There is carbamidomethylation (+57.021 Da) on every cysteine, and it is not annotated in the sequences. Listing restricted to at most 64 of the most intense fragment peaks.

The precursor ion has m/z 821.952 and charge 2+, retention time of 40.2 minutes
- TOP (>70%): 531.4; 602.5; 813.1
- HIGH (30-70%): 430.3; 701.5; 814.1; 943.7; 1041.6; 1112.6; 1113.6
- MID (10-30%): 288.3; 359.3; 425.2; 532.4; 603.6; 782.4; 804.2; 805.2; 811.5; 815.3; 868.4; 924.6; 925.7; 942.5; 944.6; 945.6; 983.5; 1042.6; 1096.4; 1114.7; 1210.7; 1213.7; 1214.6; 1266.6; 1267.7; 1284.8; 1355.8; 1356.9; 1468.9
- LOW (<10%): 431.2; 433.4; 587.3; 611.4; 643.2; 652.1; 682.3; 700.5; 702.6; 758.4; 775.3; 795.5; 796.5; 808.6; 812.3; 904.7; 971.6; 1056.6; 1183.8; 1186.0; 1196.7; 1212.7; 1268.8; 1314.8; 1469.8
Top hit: ASAVEEIEIVATAALR - almost certain, 99%
PTMs: none | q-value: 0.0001 | Residues the ladder does not order: A1-V4, E8-I9
Assigned peaks:
| m/z | ion |
|---|---|
| 288.3 | y2 |
| 359.3 | y3 |
| 430.3 | y4 |
| 531.4 | y5 |
| 602.5 | y6 |
| 701.5 | y7 |
| 943.7 | y9 |
| 1056.6 | y10 |
| 1314.8 | y12 |
| 587.3 | b6 |
| 700.5 | b7 |
| 942.5 | b9 |
| 1041.6 | b10 |
| 1112.6 | b11 |
| 1213.7 | b12 |
| 1284.8 | b13 |
| 1355.8 | b14 |
| 1468.9 | b15 |
| 682.3 | b7-H2O |
| 811.5 | b8-H2O |
| 924.6 | b9-H2O |
| 1196.7 | b12-NH3 |
| 1266.6 | b13-H2O |
| 813.1 | prec-H2O++ |
| 431.2 | y4 M+1 |
| 532.4 | y5 M+1 |
| 603.6 | y6 M+1 |
| 702.6 | y7 M+1 |
| 944.6 | y9 M+1 |
| 1042.6 | b10 M+1 |
| 1113.6 | b11 M+1 |
| 1214.6 | b12 M+1 |
| 1267.7 | b13-H2O M+1 |
| 1356.9 | b14 M+1 |
| 1469.8 | b15 M+1 |

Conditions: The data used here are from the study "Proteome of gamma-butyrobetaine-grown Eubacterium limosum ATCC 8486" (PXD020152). Species: Eubacterium limosum. Conditions of this sample: strain: ATCC 8486; genome: CP019962.1; material: cells; treatment: gamma-butyrobetaine as growth substrate; dose: 50 mM; medium: defined anaerobic low salt medium. Protein cleavage by trypsin. Mass spectrometer used: Orbitrap Fusion. Low-resolution MS/MS; allow 0.5 m/z on fragment masses.